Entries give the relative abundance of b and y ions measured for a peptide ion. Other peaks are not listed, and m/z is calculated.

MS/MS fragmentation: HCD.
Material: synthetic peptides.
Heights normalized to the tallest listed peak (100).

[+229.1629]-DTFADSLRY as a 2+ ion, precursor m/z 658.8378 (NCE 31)
182.081;4 [y1],
338.182;2 [y2],
345.197;19 [b1],
446.245;6 [b2],
451.266;2 [y3],
538.298;79 [y4],
568.301;32 [b8(2+)],
593.313;11 [b3],
653.325;4 [y5],
664.350;15 [b4],
724.362;4 [y6],
779.377;100 [b5],
866.409;30 [b6],
871.431;6 [y7],
972.479;28 [y8],
979.493;11 [b7]

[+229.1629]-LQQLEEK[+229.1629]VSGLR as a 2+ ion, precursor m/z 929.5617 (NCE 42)
175.119;60 [y1],
288.203;7 [y2],
343.254;100 [b1],
345.224;9 [y3],
432.257;17 [y4],
471.313;51 [b2],
599.371;39 [b3],
664.403;10 [b7(2+)],
712.456;24 [b4],
758.438;6 [y11(2+)],
841.498;22 [b5],
888.583;22 [y6],
970.541;16 [b6],
1017.625;17 [y7],
1146.668;7 [y8],
1259.752;10 [y9],
1515.869;11 [y11]

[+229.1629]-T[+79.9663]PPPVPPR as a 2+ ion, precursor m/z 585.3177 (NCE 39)
175.119;27 [y1],
331.703;3 [y6(2+)],
369.224;18 [y3],
380.229;3 [y7(2+)],
411.184;47 [b1],
565.346;11 [y5],
662.398;33 [y6],
759.451;100 [y7],
801.411;5 [b5]

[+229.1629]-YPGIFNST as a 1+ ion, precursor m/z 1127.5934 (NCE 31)
393.234;100 [b1],
468.209;4 [y4],
490.286;6 [b2],
547.308;36 [b3],
660.392;44 [b4],
735.367;70 [y7],
807.460;21 [b5],
921.503;20 [b6],
1008.535;12 [b7]

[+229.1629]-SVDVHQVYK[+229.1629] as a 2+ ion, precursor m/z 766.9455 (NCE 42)
317.202;27 [b1],
376.276;30 [y1],
384.216;2 [b5(2+)],
416.271;8 [b2],
448.245;4 [b6(2+)],
531.298;100 [b3],
539.339;28 [y2],
630.366;34 [b4],
638.407;22 [y3],
766.466;16 [y4],
767.425;29 [b5],
895.484;19 [b6],
903.525;9 [y5],
994.552;4 [b7],
1002.593;3 [y6]